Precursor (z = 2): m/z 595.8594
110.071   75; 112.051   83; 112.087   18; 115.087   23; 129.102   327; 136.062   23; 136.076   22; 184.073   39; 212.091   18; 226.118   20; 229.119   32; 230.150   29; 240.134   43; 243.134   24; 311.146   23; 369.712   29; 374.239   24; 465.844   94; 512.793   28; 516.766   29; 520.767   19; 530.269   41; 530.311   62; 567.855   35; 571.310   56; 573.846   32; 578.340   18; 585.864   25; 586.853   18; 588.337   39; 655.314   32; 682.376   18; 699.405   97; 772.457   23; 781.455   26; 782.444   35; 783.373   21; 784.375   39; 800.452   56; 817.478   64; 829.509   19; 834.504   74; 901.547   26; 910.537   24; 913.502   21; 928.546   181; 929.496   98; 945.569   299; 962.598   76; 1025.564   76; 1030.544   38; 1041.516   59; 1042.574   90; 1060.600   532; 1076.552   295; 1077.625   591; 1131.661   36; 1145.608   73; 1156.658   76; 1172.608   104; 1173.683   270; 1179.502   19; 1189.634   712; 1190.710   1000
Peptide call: RRFQKTKNL, firm
Molecular formula: C52H91N19O13; Precursor mass error: -0.1 ppm; Bonds covered: 4 of 8; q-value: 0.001; Protein match: Putative lipid scramblase CLPTM1 (CLPTM1, O96005); Protein positions: 203-211; Species: Homo sapiens; Precursor neutral mass: 1189.704 Da; Order not fixed by the main ion series: R1-Q4, K5-T6
Fragment ions: 1190.710: precursor, 945.569: b7, 928.546: b7-NH3, 699.405: b5-NH3, 817.478: b6, 530.311: b8^2, 800.452: b6-NH3, 571.310: b4-NH3, 588.337: b4, 229.119: y2-NH3, 374.239: y3, 112.087: immonium R-NH3, 586.853: precursor-H2O^2

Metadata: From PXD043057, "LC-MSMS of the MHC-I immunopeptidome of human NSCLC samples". The sample under study is from Homo sapiens. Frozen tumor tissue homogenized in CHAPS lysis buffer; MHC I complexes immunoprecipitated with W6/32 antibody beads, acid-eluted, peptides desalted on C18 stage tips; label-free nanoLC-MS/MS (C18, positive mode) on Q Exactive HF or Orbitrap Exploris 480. Was there a digestion step? No, the peptides were measured without protease treatment.